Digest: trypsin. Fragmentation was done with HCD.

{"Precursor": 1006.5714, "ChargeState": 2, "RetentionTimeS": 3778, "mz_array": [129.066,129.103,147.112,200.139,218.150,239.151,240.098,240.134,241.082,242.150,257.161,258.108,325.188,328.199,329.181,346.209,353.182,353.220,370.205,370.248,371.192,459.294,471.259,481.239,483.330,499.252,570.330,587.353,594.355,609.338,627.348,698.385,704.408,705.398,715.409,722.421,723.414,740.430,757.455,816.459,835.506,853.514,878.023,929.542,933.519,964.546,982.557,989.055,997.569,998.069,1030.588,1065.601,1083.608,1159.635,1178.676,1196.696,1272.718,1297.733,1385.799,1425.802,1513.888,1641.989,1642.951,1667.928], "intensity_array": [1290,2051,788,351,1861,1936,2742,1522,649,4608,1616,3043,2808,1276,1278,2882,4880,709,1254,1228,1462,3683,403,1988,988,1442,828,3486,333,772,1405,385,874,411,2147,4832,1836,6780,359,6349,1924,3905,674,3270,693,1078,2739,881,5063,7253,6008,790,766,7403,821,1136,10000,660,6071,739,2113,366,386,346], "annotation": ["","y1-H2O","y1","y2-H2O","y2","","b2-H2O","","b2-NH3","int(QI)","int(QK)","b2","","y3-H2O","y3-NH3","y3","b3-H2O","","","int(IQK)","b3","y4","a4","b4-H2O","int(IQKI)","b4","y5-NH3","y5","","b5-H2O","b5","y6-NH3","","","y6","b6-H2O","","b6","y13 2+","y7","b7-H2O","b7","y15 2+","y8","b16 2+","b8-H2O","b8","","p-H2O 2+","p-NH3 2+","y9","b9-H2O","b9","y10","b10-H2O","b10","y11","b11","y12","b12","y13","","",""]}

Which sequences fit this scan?
EQIQKIIETLTQQLQAK
Match probability: 0.99
Other candidates: none

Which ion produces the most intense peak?
Ion y11 is the peak at m/z 1272.718: the last 11 residues (IETLTQQLQAK), charge 1+.

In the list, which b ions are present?
b2, b3, b4, b5, b6, b7, b8, b9, b10, b11, b12 and b16.